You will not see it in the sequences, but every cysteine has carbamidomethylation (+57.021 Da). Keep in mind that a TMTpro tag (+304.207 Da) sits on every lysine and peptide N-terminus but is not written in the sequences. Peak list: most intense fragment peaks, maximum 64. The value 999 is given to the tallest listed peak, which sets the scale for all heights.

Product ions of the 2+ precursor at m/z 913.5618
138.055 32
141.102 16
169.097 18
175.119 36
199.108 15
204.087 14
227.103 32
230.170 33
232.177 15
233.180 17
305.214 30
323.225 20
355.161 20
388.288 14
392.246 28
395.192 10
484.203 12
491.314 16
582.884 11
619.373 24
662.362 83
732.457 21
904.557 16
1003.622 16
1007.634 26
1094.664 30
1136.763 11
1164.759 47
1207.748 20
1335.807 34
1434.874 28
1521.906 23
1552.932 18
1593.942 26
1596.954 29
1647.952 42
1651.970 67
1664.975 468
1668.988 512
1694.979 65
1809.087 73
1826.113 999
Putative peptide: SVQLKPGAYVR
How sure: near certain
Calculated mass: 1825.1071 Da
Precursor error: +1.1 ppm
Protein's organism: Rattus norvegicus
Precursor neutral mass: 1825.109 Da
Stretches of unproven order: P6-Y9
Fragment ions: y1 (175.119), tag ion (305.214), b1 (392.246), b2 (491.314), b5 2+ (582.884), b3 (619.373), y6 (662.362), b4 (732.457), parent-H2O 2+ (904.557), y7 (1094.664), a5 (1136.763), b5 (1164.759), y8 (1207.748), y9 (1335.807), y10 (1434.874), b9 (1552.932), parent (1826.113)

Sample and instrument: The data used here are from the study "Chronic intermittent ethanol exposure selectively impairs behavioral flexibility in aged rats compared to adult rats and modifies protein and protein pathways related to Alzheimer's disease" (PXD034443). Biological source: Rattus norvegicus. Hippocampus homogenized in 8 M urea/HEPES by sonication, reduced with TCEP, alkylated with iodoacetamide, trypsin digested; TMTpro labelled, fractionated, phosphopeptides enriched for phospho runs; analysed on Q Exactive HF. Experimental condition: material: hippocampus; time: aged (70 weeks old at start); tmt mix: ethanol gavage and water gavage rats; fraction: 18. Proteolysis was carried out with trypsin. The data come from Q Exactive HF.